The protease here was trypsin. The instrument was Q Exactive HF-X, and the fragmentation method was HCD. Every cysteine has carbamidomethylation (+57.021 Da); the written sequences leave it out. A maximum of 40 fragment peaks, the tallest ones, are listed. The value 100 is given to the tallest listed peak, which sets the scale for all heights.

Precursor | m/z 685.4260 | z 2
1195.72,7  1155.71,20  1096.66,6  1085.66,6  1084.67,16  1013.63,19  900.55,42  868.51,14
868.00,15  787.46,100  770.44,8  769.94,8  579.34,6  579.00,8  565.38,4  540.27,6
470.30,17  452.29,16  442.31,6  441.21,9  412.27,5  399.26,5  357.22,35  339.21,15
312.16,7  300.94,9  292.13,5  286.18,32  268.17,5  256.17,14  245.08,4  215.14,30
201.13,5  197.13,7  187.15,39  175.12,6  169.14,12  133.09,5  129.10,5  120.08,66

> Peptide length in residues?
The peptide has 13 residues.

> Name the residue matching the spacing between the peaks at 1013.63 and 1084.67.
The spacing of 71.04 matches alanine (A), whose residue mass is 71.04.

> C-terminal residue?
R = arginine.

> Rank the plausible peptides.
TLAAILPAMLTVR
Certainty: 0.99
Also possible: n/a

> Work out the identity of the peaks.
* 175.12 = y1+
* 787.46 = y7+
* 900.55 = y8+
* 1013.63 = y9+
* 1084.67 = y10+
* 1155.71 = y11+
* 215.14 = b2+
* 286.18 = b3+
* 357.22 = b4+
* 470.30 = b5+
* 1096.66 = b11+
* 770.44 = y7-NH3+
* 197.13 = b2-H2O+
* 268.17 = b3-H2O+
* 339.21 = b4-H2O+
* 452.29 = b5-H2O+
* 565.38 = b6-H2O+
* 187.15 = a2+
* 442.31 = a5+
* 201.13 = internal TV
* 256.17 = internal LAA

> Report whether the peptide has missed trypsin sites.
No missed sites.

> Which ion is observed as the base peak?
m/z: 787.46 | Ion: y7+ | Description: the last 7 residues (PAMLTVR), charge 1+

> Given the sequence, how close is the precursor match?
m/z (calc) = 685.4154; error = +15.4 ppm.